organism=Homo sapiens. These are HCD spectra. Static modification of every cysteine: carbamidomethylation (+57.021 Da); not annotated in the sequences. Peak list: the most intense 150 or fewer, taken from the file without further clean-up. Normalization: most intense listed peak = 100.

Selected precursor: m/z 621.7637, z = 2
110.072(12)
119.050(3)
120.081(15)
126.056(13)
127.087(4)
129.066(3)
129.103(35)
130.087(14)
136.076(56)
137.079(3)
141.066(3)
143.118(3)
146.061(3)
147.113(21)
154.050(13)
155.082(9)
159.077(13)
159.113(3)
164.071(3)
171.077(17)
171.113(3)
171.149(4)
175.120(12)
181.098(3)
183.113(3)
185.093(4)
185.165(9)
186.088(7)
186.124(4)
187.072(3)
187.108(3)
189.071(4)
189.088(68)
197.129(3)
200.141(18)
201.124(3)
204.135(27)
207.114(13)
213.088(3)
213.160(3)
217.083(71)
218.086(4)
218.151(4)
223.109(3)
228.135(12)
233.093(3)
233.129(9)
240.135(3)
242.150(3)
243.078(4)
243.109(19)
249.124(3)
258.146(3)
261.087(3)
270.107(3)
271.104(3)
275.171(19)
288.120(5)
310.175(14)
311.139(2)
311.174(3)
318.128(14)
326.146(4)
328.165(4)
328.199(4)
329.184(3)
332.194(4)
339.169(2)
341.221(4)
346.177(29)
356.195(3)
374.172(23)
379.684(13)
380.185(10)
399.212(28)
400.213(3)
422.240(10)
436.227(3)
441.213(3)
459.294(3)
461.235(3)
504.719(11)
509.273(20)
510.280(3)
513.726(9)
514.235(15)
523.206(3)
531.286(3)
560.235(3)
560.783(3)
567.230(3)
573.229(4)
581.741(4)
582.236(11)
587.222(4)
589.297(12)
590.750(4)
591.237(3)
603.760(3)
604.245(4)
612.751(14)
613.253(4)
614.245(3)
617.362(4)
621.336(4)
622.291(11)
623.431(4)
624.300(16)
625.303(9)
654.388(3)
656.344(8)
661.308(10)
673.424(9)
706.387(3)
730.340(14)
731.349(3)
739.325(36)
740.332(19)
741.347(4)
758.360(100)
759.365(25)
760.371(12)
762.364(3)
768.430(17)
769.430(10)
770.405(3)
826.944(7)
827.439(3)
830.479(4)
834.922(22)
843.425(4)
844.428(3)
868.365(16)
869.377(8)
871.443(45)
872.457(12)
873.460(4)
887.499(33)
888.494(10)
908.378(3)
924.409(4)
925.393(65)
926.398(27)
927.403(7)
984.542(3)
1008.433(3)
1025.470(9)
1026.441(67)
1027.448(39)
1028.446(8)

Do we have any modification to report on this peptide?
Yes, list deamidation on N6.

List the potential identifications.
- SETGEN(deam)DSFAGK (0.99)

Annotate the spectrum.
y1 at 147.113 | y2 at 204.135 | y3 at 275.171 | y4 at 422.240 | y5 at 509.273 | y6 at 624.300 | y7 at 739.325 | y8 at 868.365 | y9 at 925.393 | y10 at 1026.441 | y10^2+ at 513.726 | b2 at 217.083 | b3 at 318.128 | y1-H2O at 129.103 | y1-NH3 at 130.087 | y2-H2O at 186.124 | y2-NH3 at 187.108 | y3-NH3 at 258.146 | y10-H2O at 1008.433 | y10-H2O^2+ at 504.719 | a2 at 189.088 | p-H2O^2+ at 612.751 | internal ETG-H2O at 270.107 | internal ETG at 288.120 | Imm-F at 120.081 | b2 M+1 at 218.086 | y5 M+1 at 510.280 | p-H2O^2+ M+1 at 613.253 | y6 M+1 at 625.303 | y7 M+1 at 740.332 | y9 M+1 at 926.398 | y9 M+2 at 927.403 | y10 M+1 at 1027.448 | y10 M+2 at 1028.446

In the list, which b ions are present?
b2 and b3.